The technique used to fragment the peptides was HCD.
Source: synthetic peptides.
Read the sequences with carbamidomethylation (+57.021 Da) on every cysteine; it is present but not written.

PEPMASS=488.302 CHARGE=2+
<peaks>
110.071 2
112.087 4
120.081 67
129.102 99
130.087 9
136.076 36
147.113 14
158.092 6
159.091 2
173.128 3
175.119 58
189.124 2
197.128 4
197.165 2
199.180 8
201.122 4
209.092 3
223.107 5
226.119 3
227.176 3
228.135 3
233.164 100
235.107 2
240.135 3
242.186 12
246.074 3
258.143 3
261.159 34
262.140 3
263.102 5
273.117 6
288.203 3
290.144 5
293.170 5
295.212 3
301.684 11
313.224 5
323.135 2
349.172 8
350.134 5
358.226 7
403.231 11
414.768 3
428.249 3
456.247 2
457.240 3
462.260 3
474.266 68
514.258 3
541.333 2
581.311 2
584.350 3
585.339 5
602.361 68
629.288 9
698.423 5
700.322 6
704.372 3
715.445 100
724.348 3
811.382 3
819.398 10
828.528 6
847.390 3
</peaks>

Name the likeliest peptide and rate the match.
FILKALDR
Probability correct: 99%
Could also be: none close

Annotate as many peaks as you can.
| m/z | ion |
|---|---|
| 112.087 | immonium R-NH3 |
| 120.081 | immonium F |
| 158.092 | y1-NH3 |
| 175.119 | y1 |
| 199.180 | IL-CO internal |
| 227.176 | IL internal |
| 233.164 | a2 |
| 242.186 | LK internal |
| 261.159 | b2 |
| 273.117 | y2-NH3 |
| 290.144 | y2 |
| 293.170 | y5-NH3²⁺ |
| 301.684 | y5²⁺ |
| 313.224 | LKA internal |
| 358.226 | y6²⁺ |
| 403.231 | y3 |
| 414.768 | y7²⁺ |
| 428.249 | KALD internal |
| 457.240 | y4-NH3 |
| 474.266 | y4 |
| 584.350 | y5-H2O |
| 585.339 | y5-NH3 |
| 602.361 | y5 |
| 698.423 | y6-NH3 |
| 715.445 | y6 |
| 828.528 | y7 |

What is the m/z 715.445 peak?
The ion at m/z 715.445 is y6, corresponding to the last 6 residues (LKALDR), charge 1+.